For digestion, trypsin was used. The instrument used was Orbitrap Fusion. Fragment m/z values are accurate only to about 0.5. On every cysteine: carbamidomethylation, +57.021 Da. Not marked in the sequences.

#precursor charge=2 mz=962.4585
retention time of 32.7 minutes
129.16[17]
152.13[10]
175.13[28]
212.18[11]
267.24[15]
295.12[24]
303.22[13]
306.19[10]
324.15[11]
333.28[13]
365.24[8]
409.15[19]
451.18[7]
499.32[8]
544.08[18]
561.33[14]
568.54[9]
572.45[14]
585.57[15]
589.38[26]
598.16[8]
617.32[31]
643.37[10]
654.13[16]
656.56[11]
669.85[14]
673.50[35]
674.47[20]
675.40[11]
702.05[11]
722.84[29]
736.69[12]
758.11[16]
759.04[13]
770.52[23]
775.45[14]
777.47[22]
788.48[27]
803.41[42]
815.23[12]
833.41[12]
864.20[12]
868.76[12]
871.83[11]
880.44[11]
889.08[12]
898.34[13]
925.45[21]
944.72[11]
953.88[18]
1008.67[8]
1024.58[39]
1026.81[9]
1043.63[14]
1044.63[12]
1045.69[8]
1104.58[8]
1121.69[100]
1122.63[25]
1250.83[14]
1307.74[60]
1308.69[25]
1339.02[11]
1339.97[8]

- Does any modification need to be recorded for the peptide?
  No modifications to list.

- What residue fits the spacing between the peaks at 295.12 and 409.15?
  It works out to 114.03, which fits asparagine (N) (residue mass 114.04).

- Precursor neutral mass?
  1922.902 Da; that is (m/z − 1.00728) times 2.

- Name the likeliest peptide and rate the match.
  {"FFNAHGEPVHDELQQR": 0.99}

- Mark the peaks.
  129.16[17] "none"
152.13[10] "none"
175.13[28] "y1"
212.18[11] "none"
267.24[15] "a2"
295.12[24] "b2"
303.22[13] "y2"
306.19[10] "none"
324.15[11] "none"
333.28[13] "none"
365.24[8] "none"
409.15[19] "b3"
451.18[7] "b8^2"
499.32[8] "none"
544.08[18] "none"
561.33[14] "y9^2"
568.54[9] "none"
572.45[14] "none"
585.57[15] "none"
589.38[26] "a5"
598.16[8] "none"
617.32[31] "b5"
643.37[10] "none"
654.13[16] "none"
656.56[11] "none"
669.85[14] "none"
673.50[35] "y5"
674.47[20] "none"
675.40[11] "none"
702.05[11] "none"
722.84[29] "y12^2"
736.69[12] "none"
758.11[16] "none"
759.04[13] "none"
770.52[23] "y6-18"
775.45[14] "a7"
777.47[22] "none"
788.48[27] "y6"
803.41[42] "b7"
815.23[12] "none"
833.41[12] "none"
864.20[12] "none"
868.76[12] "none"
871.83[11] "none"
880.44[11] "none"
889.08[12] "y15^2"
898.34[13] "none"
925.45[21] "y7"
944.72[11] "none"
953.88[18] "none"
1008.67[8] "none"
1024.58[39] "y8"
1026.81[9] "none"
1043.63[14] "none"
1044.63[12] "none"
1045.69[8] "none"
1104.58[8] "y9-17"
1121.69[100] "y9"
1122.63[25] "y9 isotope"
1250.83[14] "y10"
1307.74[60] "y11"
1308.69[25] "y11 isotope"
1339.02[11] "none"
1339.97[8] "none"

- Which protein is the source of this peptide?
  Transcriptional regulator, DeoR family (MSMEI_5425, I7GEH3), residues 243 to 258 (shared; other genes: 1).